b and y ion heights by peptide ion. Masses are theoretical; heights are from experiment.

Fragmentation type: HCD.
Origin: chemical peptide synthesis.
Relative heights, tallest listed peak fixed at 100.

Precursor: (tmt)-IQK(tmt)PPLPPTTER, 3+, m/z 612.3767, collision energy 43
175.1190	60	y1
302.1585	3	y5 2+
304.1616	7	y2
343.2543	47	b1
350.6848	9	y6 2+
414.7890	100	b3 2+
463.3154	30	b4 2+
471.3128	50	b2
504.2797	4	y9 2+
506.2569	5	y4
511.8418	5	b5 2+
568.3838	62	b6 2+
603.3097	25	y5
616.9102	2	b7 2+
682.9086	6	y10 2+
700.3624	73	y6
715.9604	1	b9 2+
746.9379	4	y11 2+
813.4465	5	y7
828.5707	9	b3
910.4993	23	y8
1007.5520	62	y9
1135.7604	3	b6

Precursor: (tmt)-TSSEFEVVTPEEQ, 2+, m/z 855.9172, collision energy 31
147.0764	26	y1
276.1190	16	y2
331.2179	3	b1
405.1616	2	y3
418.2499	3	b2
502.2144	100	y4
603.2620	32	y5
634.3245	16	b4
702.3304	2	y6
781.3929	18	b5
910.4355	67	b6
1009.5040	68	b7
1108.5724	61	b8
1209.6200	44	b9
1564.7581	1	b12

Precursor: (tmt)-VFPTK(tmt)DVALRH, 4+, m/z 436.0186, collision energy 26
156.0768	11	y1
213.1346	2	y3 2+
248.6532	6	y4 2+
298.1874	7	y5 2+
312.1779	4	y2
329.2386	21	b1
355.7008	3	y6 2+
422.5891	2	y9 3+
425.2619	22	y3
476.3070	65	b2
496.2990	73	y4
516.3363	23	b5 2+
529.3325	8	b10 3+
534.3298	31	y7 2+
573.8498	100	b6 2+
584.8536	19	y8 2+
595.3674	11	y5
623.3840	11	b7 2+
633.3800	10	y9 2+
658.9026	4	b8 2+
710.3944	20	y6
715.4446	1	b9 2+

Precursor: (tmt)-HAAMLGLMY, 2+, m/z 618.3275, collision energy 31
182.0812	11	y1
313.1216	20	y2
320.6756	15	b4 2+
367.2291	4	b1
377.2176	14	b5 2+
405.7283	99	b6 2+
438.2662	6	b2
462.2704	5	b7 2+
509.3033	24	b3
640.3438	36	b4
753.4279	16	b5
810.4493	100	b6
923.5334	48	b7
1054.5739	3	b8

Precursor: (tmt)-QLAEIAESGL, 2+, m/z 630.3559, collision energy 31
132.1019	16	y1
189.1234	18	y2
276.1554	20	y3
358.2288	5	b1
405.1980	2	y4
471.3128	7	b2
476.2351	1	y5
542.3500	15	b3
671.3926	100	b4
784.4766	83	b5
855.5137	57	b6
984.5563	42	b7
1071.5884	7	b8
1128.6099	5	b9

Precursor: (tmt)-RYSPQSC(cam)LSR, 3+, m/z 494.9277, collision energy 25
175.1190	64	y1
193.6393	10	b1 2+
262.1510	11	y2
275.1710	10	b2 2+
318.6870	33	b3 2+
367.2133	17	b4 2+
375.2350	13	y3
424.2082	25	y7 2+
431.2426	27	b5 2+
474.7587	16	b6 2+
554.7740	48	b7 2+
611.3160	50	b8 2+
622.2977	71	y5
654.8320	100	b9 2+
750.3563	12	y6
847.4091	34	y7

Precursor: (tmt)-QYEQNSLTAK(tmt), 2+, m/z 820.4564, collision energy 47
358.2288	100	b1
376.2757	35	y1
447.3128	20	y2
521.2921	26	b2
548.3605	16	y3
650.3347	27	b3
661.4446	5	y4
748.4766	5	y5
778.3933	10	b4
862.5195	2	y6
892.4362	10	b5
979.4683	5	b6

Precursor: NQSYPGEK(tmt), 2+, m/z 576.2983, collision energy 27
243.1088	34	b2
330.1408	10	b3
330.1999	9	y4 2+
376.2757	5	y1
411.7316	5	y5 2+
493.2041	3	b4
562.3398	5	y3
659.3926	100	y4
822.4559	12	y5
909.4879	19	y6

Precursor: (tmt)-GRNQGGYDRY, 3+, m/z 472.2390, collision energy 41
182.0812	14	y1
222.1500	20	b2 2+
279.1715	13	b3 2+
287.1917	20	b1
338.1823	62	y2
371.7115	7	b5 2+
400.2223	32	b6 2+
443.2928	13	b2
453.2092	52	y3
481.7539	19	b7 2+
539.2674	100	b8 2+
557.3357	25	b3
616.2725	22	y4
673.2940	34	y5
730.3155	57	y6
799.4372	5	b6
858.3741	9	y7
972.4170	11	y8

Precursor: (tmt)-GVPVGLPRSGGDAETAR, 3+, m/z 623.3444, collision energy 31
175.1190	42	y1
287.1917	8	b1
347.2037	25	y3
386.2601	42	b2
503.3240	17	b8 2+
547.2834	67	y5
639.4027	42	b5
661.3749	100	b12 2+
696.8935	8	b13 2+
741.8866	58	y15 2+
752.4868	33	b6
761.4148	50	b14 2+
811.9386	17	b15 2+
847.4572	25	b16 2+
863.3854	17	y9

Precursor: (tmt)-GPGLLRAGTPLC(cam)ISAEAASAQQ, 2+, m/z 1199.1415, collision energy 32
147.0764	17	y1
275.1350	25	y2
287.1917	16	b1
346.1721	7	y3
433.2041	9	y4
441.2659	5	b3
504.2412	7	y5
554.3500	7	b4
575.2784	9	y6
667.4340	8	b5
711.9081	20	b12 2+
768.4501	20	b13 2+
811.9661	22	b14 2+
823.5352	8	b6
847.4847	22	b15 2+
894.5723	5	b7
912.0060	100	b16 2+
947.5245	79	b17 2+
951.5937	5	b8
983.0431	81	b18 2+
1026.5591	67	b19 2+
1052.6414	24	b9
1062.0776	26	b20 2+
1126.1069	84	b21 2+
1535.8929	7	b13

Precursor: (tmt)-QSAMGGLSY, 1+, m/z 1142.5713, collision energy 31
269.1132	3	y2
358.2288	54	b1
445.2608	58	b2
516.2979	99	b3
647.3384	73	b4
704.3599	49	b5
761.3813	100	b6
874.4654	74	b7
961.4974	53	b8